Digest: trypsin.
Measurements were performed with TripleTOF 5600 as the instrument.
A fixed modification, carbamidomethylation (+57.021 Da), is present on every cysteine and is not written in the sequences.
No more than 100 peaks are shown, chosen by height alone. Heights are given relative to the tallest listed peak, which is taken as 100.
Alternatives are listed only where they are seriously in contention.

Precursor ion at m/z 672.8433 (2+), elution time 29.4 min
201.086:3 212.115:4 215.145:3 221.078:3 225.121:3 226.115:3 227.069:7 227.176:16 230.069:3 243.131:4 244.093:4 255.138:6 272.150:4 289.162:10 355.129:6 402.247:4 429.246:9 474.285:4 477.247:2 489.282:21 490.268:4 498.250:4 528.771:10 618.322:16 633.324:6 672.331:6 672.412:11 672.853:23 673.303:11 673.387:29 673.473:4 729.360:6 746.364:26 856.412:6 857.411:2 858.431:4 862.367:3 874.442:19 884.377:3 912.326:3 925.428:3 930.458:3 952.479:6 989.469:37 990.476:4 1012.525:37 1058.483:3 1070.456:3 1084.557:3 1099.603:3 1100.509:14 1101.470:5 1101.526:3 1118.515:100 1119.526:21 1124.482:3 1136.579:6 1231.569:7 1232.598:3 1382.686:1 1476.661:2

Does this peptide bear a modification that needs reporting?
No modifications to list.

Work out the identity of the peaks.
227.176  b2+
244.093  DQ internal
289.162  y2+
402.247  y3+
489.282  y4+
618.322  y5+
729.360  y6-NH3+
856.412  b7+
857.411  b7+ M+1
874.442  y7+
925.428  b8-H2O+
989.469  y8+
990.476  y8+ M+1
1100.509  y9-H2O+
1101.470  y9-NH3+
1118.515  y9+
1119.526  y9+ M+1

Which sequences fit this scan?
IIEDQQESLNR
Match probability: 99%

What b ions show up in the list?
b2 and b7.

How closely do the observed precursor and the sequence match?
Calculation gives m/z 672.8413, hence an error of +2.9 ppm.

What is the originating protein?
Lupus La protein (GSONMT00074589001, A0A060VZQ2), residues 323 to 333; it is shared, with other genes numbering 4.

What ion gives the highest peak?
That peak, m/z 1118.515, is y9+: the last 9 residues (EDQQESLNR), charge 1+.